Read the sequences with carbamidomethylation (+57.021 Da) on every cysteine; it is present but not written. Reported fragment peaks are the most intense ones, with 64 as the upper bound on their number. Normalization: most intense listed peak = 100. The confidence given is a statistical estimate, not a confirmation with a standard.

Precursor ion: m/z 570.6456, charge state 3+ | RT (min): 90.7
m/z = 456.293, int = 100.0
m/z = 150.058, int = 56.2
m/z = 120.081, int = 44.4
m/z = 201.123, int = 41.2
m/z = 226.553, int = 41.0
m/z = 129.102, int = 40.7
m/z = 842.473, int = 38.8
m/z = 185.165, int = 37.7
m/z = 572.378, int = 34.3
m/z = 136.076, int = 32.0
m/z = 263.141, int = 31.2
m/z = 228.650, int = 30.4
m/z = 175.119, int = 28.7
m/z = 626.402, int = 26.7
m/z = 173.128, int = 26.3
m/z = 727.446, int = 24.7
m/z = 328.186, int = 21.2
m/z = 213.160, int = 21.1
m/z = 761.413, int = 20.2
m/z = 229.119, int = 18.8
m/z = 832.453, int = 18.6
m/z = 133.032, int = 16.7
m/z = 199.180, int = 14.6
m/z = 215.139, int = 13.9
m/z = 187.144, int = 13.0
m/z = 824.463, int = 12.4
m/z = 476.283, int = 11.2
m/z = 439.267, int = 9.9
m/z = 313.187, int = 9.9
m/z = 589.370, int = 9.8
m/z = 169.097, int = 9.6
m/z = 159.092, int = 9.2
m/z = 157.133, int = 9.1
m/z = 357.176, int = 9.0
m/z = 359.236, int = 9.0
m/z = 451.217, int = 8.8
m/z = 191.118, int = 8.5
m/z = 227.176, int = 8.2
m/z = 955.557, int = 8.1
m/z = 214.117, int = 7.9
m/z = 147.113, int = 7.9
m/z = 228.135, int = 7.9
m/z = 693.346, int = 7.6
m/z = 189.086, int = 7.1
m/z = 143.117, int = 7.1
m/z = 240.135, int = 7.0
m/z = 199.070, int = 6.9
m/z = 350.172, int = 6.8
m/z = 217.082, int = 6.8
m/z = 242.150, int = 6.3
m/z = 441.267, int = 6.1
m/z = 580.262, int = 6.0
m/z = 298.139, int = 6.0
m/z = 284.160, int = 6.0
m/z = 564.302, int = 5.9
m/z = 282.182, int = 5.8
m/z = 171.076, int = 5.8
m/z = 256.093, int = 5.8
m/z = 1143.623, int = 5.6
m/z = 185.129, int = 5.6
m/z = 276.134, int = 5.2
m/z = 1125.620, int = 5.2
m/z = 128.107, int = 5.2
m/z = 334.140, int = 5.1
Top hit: AFGVLGGYIAGSETLVR [90%]
Calculated monoisotopic mass: 1708.9148 Da; Mass error: +0.1 ppm; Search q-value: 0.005; Protein match: 8-amino-7-ketopelargonate synthase (Ferpe_1636, H9UDV1); Location: 244-260; Order taken from the database: A1-G3, V4-I9, G11-V16
Identified fragments:
- 120.081: F immonium
- 136.076: Y immonium
- 175.119: y1
- 761.413: y7
- 832.453: y8
- 191.118: a2
- 276.134: b3

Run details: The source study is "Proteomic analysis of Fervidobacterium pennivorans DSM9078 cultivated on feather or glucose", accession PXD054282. Species: Fervidobacterium pennivorans DSM 9078. The sample: strain: DSM 9078; genome: CP003260. Enzyme used for proteolysis: trypsin. Mass spectrometer used: Orbitrap Exploris 480.